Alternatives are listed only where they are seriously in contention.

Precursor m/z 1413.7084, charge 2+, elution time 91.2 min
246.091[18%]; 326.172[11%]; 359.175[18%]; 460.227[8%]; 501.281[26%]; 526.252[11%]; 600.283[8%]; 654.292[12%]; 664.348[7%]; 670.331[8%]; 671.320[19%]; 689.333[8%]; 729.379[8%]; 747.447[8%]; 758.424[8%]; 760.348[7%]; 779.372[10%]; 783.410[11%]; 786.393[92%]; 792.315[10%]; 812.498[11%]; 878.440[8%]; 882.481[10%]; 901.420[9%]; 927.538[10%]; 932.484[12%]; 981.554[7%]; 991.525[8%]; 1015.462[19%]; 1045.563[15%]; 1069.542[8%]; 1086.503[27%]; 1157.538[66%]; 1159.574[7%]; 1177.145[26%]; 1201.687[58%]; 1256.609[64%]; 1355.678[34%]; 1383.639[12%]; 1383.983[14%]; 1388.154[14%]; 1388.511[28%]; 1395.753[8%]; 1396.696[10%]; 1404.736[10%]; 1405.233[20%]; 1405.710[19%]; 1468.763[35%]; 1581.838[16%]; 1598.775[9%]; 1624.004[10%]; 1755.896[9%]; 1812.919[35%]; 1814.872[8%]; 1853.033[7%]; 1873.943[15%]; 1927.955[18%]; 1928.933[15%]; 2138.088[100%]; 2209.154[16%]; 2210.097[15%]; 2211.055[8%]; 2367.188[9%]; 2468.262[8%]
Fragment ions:
246.091 b2
326.172 int. PLD
359.175 b3
460.227 b4
501.281 y4
600.283 b6-18
671.320 b7-18
689.333 b7
729.379 y6
786.393 b8
878.440 y16^2+
901.420 y8
1015.462 y9
1069.542 y20^2+
1086.503 y10
1157.538 y11
1256.609 y12
1355.678 y13
1468.763 y14
1581.838 y15
1755.896 y16
1812.919 y17
1927.955 y18
2138.088 y20
2209.154 y21
2367.188 y23
2468.262 y24
Call: NMITGTAPLDGC[Propionamide]ILVVAANDGPMPQTR
Conf.: 0.90
Modifications: propionamide on C12; Chemical formula: C119H200N34O39S3; Theoretical neutral mass: 2825.3874 Da; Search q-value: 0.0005; Protein match: Elongation factor Tu, mitochondrial (TUFM, P49411); Taxon: Homo sapiens; Stretches of unproven order: N1-M2, G5-T6, D20-G21, P22-M23, P24-R27

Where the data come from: The sample is from Homo sapiens. The sample: material: cells; extract: anti-Flag immunoprecipitation. Proteolytic enzyme: trypsin. Mass spectrometer Q Exactive HF, fragmentation HCD.